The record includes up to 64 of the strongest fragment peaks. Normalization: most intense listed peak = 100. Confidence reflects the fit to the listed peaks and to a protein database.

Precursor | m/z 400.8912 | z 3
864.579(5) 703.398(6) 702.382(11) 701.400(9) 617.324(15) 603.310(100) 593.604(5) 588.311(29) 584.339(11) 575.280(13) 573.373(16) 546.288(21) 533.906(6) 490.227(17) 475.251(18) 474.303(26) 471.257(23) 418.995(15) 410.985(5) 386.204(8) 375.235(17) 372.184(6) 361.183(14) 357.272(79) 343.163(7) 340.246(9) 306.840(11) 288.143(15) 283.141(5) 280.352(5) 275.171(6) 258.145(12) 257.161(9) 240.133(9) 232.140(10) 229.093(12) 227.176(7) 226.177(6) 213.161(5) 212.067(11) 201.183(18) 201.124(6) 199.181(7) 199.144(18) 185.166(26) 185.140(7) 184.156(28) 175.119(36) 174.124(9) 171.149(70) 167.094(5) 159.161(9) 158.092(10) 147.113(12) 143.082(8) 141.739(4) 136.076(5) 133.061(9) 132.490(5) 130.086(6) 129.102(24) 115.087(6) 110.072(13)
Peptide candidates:
1. KQDVLAAAEQK, probability 0.99
Mods: none
Intensity explained: 19%
Bond coverage: 8 of 10
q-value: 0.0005
Protein: Dihydrolipoyllysine-residue acetyltransferase component of pyruvate dehydrogenase complex (dlaT, P9WIS7)
Stretches of unproven order: K1-Q2, A8-E9
Annotation:
147.113  y1
275.171  y2
475.251  y4
546.288  y5
617.324  y6
257.161  b2
372.184  b3
471.257  b4
584.339  b5
129.102  y1-18
130.086  y1-17
258.145  y2-17
386.204  y3-18
240.133  b2-17

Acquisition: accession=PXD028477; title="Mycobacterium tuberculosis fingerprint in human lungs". The study covers Homo sapiens and Mycobacterium tuberculosis H37Rv. EBC lyophilised; 35 µg protein in 5% SDS, TCEP/chloroacetamide, S-Trap trypsin digestion; nanoLC C18 50 cm, 60 min gradient, Q Exactive HF-X DDA top12 HCD; Mascot search against human and M. tuberculosis H37Rv. The sample: material: exhaled breath condensate; extract: total protein, trypsin digest. Proteolysis was carried out with trypsin. Tandem mass spectra were obtained on Q Exactive HF-X.